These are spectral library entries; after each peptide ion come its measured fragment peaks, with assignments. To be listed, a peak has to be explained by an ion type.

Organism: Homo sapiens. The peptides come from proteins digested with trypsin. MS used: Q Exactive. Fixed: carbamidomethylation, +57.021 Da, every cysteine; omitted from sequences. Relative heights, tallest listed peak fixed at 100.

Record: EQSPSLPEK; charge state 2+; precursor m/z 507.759
147.113 = 3 [y1]
157.097 = 4 [int SP-CO]
185.093 = 3 [int SP]
227.103 = 4 [int PE]
240.099 = 28 [b2-H2O]
258.108 = 4 [b2]
327.131 = 5 [b3-H2O]
335.692 = 19 [y6++]
355.198 = 7 [y3-H2O]
373.209 = 100 [y3]
486.295 = 11 [y4]
573.325 = 13 [y5]
670.378 = 77 [y6]
757.415 = 68 [y7]
Match probability: 99%

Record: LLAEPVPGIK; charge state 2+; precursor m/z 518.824
129.103 = 2 [y1-H2O]
130.086 = 2 [y1-NH3]
147.113 = 3 [y1]
155.082 = 1 [int PG]
169.134 = 1 [int PV-CO]
185.129 = 2 [int LA]
197.129 = 2 [int PV]
199.181 = 18 [a2]
201.087 = 2 [int AE]
227.176 = 12 [b2]
260.197 = 1 [y2]
268.166 = 4 [int PGI]
296.160 = 1 [int LAE-H2O]
298.141 = 2 [int AEP]
298.213 = 4 [b3]
305.701 = 2 [y6++]
314.171 = 2 [int LAE]
317.218 = 1 [y3]
351.203 = 2 [int PVPG]
414.272 = 92 [y4]
610.394 = 65 [y6]
721.427 = 14 [y7-H2O]
810.473 = 100 [y8]
Match probability: 99%

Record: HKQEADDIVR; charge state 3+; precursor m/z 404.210
158.092 = 1 [y1-NH3]
175.119 = 10 [y1]
253.623 = 2 [b4-NH3++]
257.161 = 7 [y2-NH3]
266.161 = 4 [b2]
274.188 = 18 [y2]
289.140 = 3 [b5-NH3++]
297.656 = 2 [b5++]
355.166 = 4 [b6++]
376.209 = 5 [b3-H2O]
387.271 = 44 [y3]
394.217 = 6 [b3]
502.298 = 56 [y4]
617.324 = 100 [y5]
688.366 = 21 [y6]
Match probability: 99%

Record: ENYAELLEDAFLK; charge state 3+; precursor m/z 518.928
120.081 = 4 [F immonium]
129.103 = 1 [y1-H2O]
136.076 = 4 [Y immonium]
147.113 = 3 [y1]
201.087 = 3 [int AE]
207.113 = 2 [int YA-CO]
215.139 = 2 [int EL-CO]
219.113 = 1 [int AF]
226.083 = 2 [b2-H2O]
235.108 = 2 [int YA]
242.185 = 1 [y2-H2O]
243.134 = 3 [int EL]
244.093 = 4 [b2]
245.076 = 2 [int ED]
260.197 = 9 [y2]
278.113 = 3 [int NY]
314.171 = 2 [int AEL]
316.113 = 7 [int EDA]
334.139 = 6 [int DAF]
349.149 = 1 [int NYA]
364.151 = 4 [int YAE]
389.146 = 19 [b3-H2O]
407.156 = 5 [b3]
407.267 = 8 [y3]
429.198 = 2 [int LEDA]
460.182 = 16 [b4-H2O]
463.182 = 5 [int EDAF]
478.195 = 5 [b4]
478.303 = 17 [y4]
593.330 = 33 [y5]
607.235 = 16 [b5]
704.364 = 22 [y6-H2O]
720.322 = 12 [b6]
722.372 = 100 [y6]
835.458 = 38 [y7]
Match probability: 99%

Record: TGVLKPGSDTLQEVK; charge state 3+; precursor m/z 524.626
129.103 = 5 [y1-H2O]
159.077 = 1 [b2]
242.187 = 2 [int LK]
258.145 = 1 [b3]
357.141 = 2 [int PGSD]
486.256 = 2 [y4-NH3]
503.282 = 2 [y4]
537.277 = 8 [y10++]
601.326 = 7 [y11++]
616.366 = 3 [y5]
717.412 = 5 [y6]
976.499 = 10 [y9]
1055.536 = 11 [y10-H2O]
1073.549 = 100 [y10]
Match probability: 99%